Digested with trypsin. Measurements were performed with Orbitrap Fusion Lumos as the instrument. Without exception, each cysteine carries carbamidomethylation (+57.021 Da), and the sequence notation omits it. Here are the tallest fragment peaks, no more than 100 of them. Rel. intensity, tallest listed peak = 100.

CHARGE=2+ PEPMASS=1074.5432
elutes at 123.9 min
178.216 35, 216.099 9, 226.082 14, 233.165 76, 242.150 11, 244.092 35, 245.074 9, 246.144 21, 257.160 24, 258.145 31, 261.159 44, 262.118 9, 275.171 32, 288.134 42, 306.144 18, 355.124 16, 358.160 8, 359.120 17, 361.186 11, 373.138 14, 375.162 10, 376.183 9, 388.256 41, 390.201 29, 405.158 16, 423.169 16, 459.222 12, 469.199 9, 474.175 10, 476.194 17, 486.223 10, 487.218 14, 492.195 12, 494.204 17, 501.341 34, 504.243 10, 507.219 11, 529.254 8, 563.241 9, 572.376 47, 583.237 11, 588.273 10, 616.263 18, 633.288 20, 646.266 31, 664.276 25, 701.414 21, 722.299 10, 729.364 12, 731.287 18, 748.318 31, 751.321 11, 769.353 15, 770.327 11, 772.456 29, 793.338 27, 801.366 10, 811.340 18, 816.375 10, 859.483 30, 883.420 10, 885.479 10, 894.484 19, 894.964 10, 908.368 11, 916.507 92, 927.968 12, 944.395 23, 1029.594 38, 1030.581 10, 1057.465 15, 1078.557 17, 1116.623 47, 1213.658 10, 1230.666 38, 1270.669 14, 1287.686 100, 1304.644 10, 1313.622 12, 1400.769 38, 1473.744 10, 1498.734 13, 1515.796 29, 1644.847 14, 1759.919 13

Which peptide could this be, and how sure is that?
FLENEDLGNSLGSAEALLQK
Match confidence: almost certain, 99%

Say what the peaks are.
| m/z | ion |
|---|---|
| 275.171 | y2 +QK |
| 388.256 | y3 +L |
| 501.341 | y4 +L |
| 572.376 | y5 +A |
| 701.414 | y6 +E |
| 772.456 | y7 +A |
| 859.483 | y8 +S |
| 916.507 | y9 +G |
| 1029.594 | y10 +L |
| 1116.623 | y11 +S |
| 1230.666 | y12 +N |
| 1287.686 | y13 +G |
| 1400.769 | y14 +L |
| 1515.796 | y15 +D |
| 1644.847 | y16 +E |
| 261.159 | b2 +FL |
| 390.201 | b3 +E |
| 504.243 | b4 +N |
| 633.288 | b5 +E |
| 748.318 | b6 +D |
| 257.160 | y2-H2O |
| 258.145 | y2-NH3 |
| 1270.669 | y13-NH3 |
| 487.218 | b4-NH3 |
| 616.263 | b5-NH3 |
| 731.287 | b6-NH3 |
| 233.165 | a2 |
| 216.099 | int GSA |
| 226.082 | int EN-H2O |
| 242.150 | int LQ |
| 244.092 | int EN |
| 245.074 | int ED |
| 358.160 | int EDL |
| 359.120 | int NED |

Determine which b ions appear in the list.
b2, b3, b4, b5 and b6.

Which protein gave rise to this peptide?
Spectrin alpha chain, erythrocytic 1 (SPTA1, P02549), residues 498 to 517.

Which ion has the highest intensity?
m/z 1287.686: y13, the last 13 residues (GNSLGSAEALLQK), charge 1+.

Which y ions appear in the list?
y2, y3, y4, y5, y6, y7, y8, y9, y10, y11, y12, y13, y14, y15 and y16.